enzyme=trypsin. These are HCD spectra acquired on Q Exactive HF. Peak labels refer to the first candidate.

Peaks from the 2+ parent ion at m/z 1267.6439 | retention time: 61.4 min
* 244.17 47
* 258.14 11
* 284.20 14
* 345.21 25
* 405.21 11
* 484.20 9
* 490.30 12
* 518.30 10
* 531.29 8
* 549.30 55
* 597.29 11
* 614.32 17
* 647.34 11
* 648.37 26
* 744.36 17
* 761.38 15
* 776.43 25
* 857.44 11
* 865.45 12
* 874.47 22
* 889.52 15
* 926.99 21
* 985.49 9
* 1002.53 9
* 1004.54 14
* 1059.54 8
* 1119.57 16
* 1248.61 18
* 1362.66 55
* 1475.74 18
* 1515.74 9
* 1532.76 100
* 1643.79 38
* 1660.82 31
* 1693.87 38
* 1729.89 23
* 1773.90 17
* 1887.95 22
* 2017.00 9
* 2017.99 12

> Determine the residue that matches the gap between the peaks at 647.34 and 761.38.
Gap: 114.04 | Match: asparagine (N) | Residue mass: 114.04

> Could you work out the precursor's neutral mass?
A neutral mass of 2533.273 Da follows from (m/z − 1.00728) × 2.

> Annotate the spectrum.
1532.76: y14, 1362.66: y12, 549.30: y5, 244.17: y2, 1643.79: y15-NH3, 1660.82: y15, 648.37: y6, 345.21: y3, 776.43: y7, 874.47: b8, 1887.95: y17, 1248.61: y11, 1475.74: y13, 1773.90: y16, 744.36: b7-NH3, 1119.57: y10, 761.38: b7, 889.52: y8, 1004.54: y9, 2017.99: y18+i, 490.30: a5, 647.34: b6, 405.21: b4, 258.14: int LSG, 857.44: b8-NH3, 518.30: b5, 1002.53: b9, 2017.00: y18, 985.49: b9-NH3, 1515.74: y14-NH3, 531.29: y5-H2O, 1059.54: b10

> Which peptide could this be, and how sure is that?
  FLSGLENLQGLNEDDIQVGFTPK (0.99)

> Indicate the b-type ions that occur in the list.
b4, b5, b6, b7, b8, b9 and b10.